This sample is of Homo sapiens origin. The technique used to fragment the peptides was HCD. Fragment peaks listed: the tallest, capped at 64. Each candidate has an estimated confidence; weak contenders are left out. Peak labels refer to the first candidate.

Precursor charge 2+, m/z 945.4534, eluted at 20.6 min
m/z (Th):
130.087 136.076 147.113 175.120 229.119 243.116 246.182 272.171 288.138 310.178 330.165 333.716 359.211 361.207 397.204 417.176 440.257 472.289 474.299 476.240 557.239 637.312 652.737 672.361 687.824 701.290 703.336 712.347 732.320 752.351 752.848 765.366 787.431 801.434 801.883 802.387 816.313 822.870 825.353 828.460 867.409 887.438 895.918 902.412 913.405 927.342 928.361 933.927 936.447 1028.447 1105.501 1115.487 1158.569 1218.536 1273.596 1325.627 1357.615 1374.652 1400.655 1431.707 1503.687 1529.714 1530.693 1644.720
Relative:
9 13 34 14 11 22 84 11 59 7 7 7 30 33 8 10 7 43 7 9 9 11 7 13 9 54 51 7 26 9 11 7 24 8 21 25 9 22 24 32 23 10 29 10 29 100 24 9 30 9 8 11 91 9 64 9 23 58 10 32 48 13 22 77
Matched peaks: y1 147.11; y2 246.18; y3 361.21; y4 476.24; y6 672.36; y7 828.46; y10 1158.57; y11 1273.60; y11^2 637.31; y12 1374.65; y12^2 687.82; y13 1503.69; y13^2 752.35; y14^2 801.88; y15^2 867.41; y16^2 895.92; b3 288.14; b7 732.32; b11 1218.54; b14 1529.71; b15 1644.72; b15^2 822.87; y1-NH3 130.09; y12-NH3 1357.62; precursor-H2O^2 936.45; int(VE) 229.12; int(VET) 330.17; y13^2 M+1 752.85; y14^2 M+1 802.39
Sequence: VGMVETN[+0.9840]SQDRPVDDVK (confidence 0.99)
Modified residues: deamidation on N7
Chemical formula: C77H128N22O31S
Mass error: +4.5 ppm
Bond coverage: 13 of 16
Taxon: Homo sapiens
Neutral mass: 1888.892 Da
Residues the ladder does not order: S8-D10, P12-V13